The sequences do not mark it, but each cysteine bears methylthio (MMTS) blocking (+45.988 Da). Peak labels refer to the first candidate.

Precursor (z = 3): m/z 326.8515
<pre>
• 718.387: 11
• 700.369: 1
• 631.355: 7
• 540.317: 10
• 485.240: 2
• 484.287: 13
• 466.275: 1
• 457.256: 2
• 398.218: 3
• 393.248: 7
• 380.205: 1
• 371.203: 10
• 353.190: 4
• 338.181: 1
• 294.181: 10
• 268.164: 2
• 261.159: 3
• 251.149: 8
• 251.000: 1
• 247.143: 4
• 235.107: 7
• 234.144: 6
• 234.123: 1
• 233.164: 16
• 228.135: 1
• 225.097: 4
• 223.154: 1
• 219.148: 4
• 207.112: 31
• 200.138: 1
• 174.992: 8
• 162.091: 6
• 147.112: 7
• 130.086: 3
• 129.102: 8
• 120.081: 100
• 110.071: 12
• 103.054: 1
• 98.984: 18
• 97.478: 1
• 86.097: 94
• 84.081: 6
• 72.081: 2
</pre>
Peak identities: 120.081 is immonium F, 86.097 is immonium L/I, 207.112 is int FS-CO, 233.164 is a2, 484.287 is y4, 110.071 is immonium H, 718.387 is y6, 371.203 is y3, 251.149 is int LH, 129.102 is y1-H2O, 147.112 is y1, 235.107 is int FS, 631.355 is y5, 84.081 is immonium K-NH3, 234.144 is y2, 225.097 is int HS, 353.190 is y3-H2O, 130.086 is y1-NH3, 261.159 is b2, 398.218 is int FLH, 466.275 is y4-H2O, 223.154 is int LH-CO, 338.181 is int LHS
Call: LFSFLHSK
Posterior probability: 99%
Molecular formula: C48H71N11O11 | Monoisotopic mass: 977.5335 Da | Mass error: -0.8 ppm | Backbone bonds with an ion: 6 of 7 | Protein match: Oligomycin resistance ATP-dependent permease YOR1 (YOR1, P53049)

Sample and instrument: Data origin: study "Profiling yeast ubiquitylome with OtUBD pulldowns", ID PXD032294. The sample was taken from Saccharomyces cerevisiae. Sample details: material: whole cell lysate, affinity pulldown eluate; medium: YPD; time: mid-exponential phase. Protease for the digest: trypsin. Measured on Q Exactive.